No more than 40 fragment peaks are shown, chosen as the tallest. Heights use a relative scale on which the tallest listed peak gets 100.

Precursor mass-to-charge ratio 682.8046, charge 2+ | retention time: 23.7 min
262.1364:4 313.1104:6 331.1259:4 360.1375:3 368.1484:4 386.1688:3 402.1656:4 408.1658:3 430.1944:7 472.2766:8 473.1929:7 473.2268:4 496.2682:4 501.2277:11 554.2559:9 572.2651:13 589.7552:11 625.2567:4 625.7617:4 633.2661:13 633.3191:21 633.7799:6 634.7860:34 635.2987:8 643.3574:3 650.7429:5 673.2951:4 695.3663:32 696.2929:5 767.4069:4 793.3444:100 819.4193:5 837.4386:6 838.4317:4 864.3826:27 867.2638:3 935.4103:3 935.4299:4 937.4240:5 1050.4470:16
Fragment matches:
y2	262.1364
internal SQD-H2O	313.1104
internal SQD	331.1259
b4	430.1944
y4	472.2766
b5	501.2277
b6-H2O	554.2559
b6	572.2651
y11^2+	589.7552
y12^2+	633.2661
y7-H3PO4	695.3663
y6	696.2929
y7	793.3444
y9-H3PO4	837.4386
y8	864.3826
y10	1050.4470
Ranking:
1. VSQDAAPGS(ph)PLDK: high, 99%
Modified residues: phosphorylation on S9; Formula: C54H90N15O24P; Calculated mass: 1363.6021 Da; Matched intensity: 64%; Bonds covered: 9 of 12; Protein match: Hydroxymethylglutaryl-CoA synthase, mitochondrial (HMGCS2, P54868); Species: Homo sapiens; Neutral mass: 1363.595 Da

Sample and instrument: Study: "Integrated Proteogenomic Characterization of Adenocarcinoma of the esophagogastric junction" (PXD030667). The sample was taken from Homo sapiens. Peptides were produced with trypsin as the protease. MS/MS acquired on autoflex.